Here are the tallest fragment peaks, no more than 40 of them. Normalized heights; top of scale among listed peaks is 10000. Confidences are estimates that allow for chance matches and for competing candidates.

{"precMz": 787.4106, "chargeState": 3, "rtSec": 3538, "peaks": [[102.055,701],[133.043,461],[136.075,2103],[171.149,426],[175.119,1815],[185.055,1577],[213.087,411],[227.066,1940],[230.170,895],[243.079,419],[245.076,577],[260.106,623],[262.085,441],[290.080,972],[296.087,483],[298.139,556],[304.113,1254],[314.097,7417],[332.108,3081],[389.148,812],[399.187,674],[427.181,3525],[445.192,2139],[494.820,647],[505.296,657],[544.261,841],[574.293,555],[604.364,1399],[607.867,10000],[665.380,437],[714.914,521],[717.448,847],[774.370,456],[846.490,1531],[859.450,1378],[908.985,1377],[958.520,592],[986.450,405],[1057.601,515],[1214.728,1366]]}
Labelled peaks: y1 +R (175.119) | y6++ (494.820) | y8 +PE (1214.728) | y8++ (607.867) | y9++ +D (665.380) | y10++ +V (714.914) | y12++ +C(+57.02)E (859.450) | y13++ +V (908.985) | y14++ +V (958.520) | b2 +(+42.01)-SD (245.076) | b3 +S (332.108) | b4 +L (445.192) | b5 +V (544.261) | b2-H2O (227.066) | b3-H2O (314.097) | b4-H2O (427.181) | a1 (102.055) | a3 (304.113) | internal-DP (213.087) | internal-VC(+57.02) (260.106) | internal-C(+57.02)E-CO (262.085) | internal-C(+57.02)E (290.080) | internal-VC(+57.02)E (389.148) | C(cam) immonium (133.043) | cleaved tag (230.170)
Possible identities:
1. (+42.01)-SDSLVVC(+57.02)EVDPELK(+229.16)ETLR (prob. 0.99)
PTMs: acetylation on the N-terminus, carbamidomethylation on C7 and a TMT 6/10/11-plex tag on K14
Elemental formula: C98[13C]4H171N24[15N]O36S
Error: -1.9 ppm
Protein match: Glia maturation factor gamma (Gmfg, Q9ERL7)
Measured neutral mass: 2359.210 Da
Order not shown by the fragments: S1-D2, C7-E8, P11-E12, L13-L17

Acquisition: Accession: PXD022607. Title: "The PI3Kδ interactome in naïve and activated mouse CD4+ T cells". Organism(s): Mus musculus. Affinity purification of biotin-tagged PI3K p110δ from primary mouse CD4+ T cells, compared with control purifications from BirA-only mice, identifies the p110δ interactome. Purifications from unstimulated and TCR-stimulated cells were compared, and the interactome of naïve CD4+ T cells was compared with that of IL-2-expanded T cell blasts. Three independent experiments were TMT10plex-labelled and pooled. The sample: material: CD4+ T cell blasts; extract: streptavidin affinity purification; mixed: p110δ-AviTag vs control pull-down, unstimulated vs TCR-stimulated. The peptides come from proteins digested with trypsin. Instrument: Q Exactive Plus; fragmentation: HCD.